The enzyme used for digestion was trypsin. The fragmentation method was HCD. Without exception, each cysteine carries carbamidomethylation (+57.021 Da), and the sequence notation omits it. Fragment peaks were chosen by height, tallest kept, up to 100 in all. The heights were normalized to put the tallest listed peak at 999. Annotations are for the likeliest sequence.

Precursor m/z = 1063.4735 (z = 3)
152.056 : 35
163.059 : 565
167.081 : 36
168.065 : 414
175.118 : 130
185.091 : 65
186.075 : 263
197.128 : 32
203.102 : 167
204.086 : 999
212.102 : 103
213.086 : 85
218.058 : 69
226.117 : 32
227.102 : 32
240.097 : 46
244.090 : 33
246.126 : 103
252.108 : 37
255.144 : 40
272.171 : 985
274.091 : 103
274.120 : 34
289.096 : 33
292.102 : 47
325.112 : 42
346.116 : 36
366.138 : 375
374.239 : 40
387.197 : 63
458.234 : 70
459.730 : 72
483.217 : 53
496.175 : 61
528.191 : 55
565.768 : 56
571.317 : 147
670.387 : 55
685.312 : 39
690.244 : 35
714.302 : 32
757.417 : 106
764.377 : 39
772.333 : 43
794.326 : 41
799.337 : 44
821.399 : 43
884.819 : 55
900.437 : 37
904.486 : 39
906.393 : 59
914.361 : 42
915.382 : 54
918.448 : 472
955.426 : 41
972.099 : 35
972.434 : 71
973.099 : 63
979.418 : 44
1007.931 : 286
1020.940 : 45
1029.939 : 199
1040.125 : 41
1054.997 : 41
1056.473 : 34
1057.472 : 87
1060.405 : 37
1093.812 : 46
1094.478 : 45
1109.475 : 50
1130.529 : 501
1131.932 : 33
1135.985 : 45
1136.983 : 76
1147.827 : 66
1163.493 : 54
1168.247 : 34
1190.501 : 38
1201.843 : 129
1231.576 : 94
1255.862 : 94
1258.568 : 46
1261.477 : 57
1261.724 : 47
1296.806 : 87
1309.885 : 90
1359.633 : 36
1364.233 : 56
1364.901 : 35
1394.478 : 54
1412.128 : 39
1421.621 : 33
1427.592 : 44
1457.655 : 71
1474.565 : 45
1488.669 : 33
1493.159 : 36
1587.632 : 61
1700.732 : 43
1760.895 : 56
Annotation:
* 1130.53 = y11
* 918.45 = y9
* 1029.94 = b18^2
* 1231.58 = y12
* 1057.47 = prec-H2O^3
* 459.73 = y9^2
* 218.06 = b2
* 496.18 = int(HNED)
* 1587.63 = b14
* 906.39 = b16-H2O^2
* 565.77 = y11^2
* 915.38 = b16^2
* 1020.94 = b18-H2O^2
* 1474.57 = b13
* 1135.99 = b20^2
* 979.42 = b17^2
* 1700.73 = b15
* 821.40 = y8
* 794.33 = b14^2
* 374.24 = y3
* 764.38 = y7
* 900.44 = y9-H2O
* 1359.63 = y13
* 346.12 = b3
* 1488.67 = y14
First choice: GCQTNN(deam)GFVHNEDILEQTPDPGSSTDNLK (70%) / GCQTN(deam)NGFVHNEDILEQTPDPGSSTDNLK (10%) / GCQTNNGFVHN(deam)EDILEQTPDPGSSTDNLK (10%)
The site of the modification is ambiguous.
Neutral mass: 3187.399 Da